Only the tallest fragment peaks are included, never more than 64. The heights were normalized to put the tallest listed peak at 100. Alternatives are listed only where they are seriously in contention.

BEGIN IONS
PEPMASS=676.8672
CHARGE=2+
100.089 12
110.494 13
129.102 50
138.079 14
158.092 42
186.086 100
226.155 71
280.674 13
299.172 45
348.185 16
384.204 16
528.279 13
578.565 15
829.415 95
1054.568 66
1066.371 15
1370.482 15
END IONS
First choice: NALPKPNAAQSGGK
Probability correct: 90%
PTMs: none
Formula: C57H97N19O19
Calculated mass: 1351.7208 Da
Bonds covered: 4 of 13
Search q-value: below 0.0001
Protein's organism: Bacillus subtilis
Observed mass: 1351.720 Da
Residues whose order the peaks leave open: N1-A2, P4-K5, P6-Q10, S11-K14
Peaks accounted for: 129.102 [y1-H2O] | 158.092 [a2] | 186.086 [b2] | 226.155 [internal PK] | 299.172 [b3] | 348.185 [y4] | 829.415 [y9] | 1054.568 [y11]

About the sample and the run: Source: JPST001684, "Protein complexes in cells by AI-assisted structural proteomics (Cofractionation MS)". The sample under study is from Bacillus subtilis subsp. subtilis str. 168. Conditions of this sample: strain: 168. The digestion used trypsin. Instrument | Q Exactive.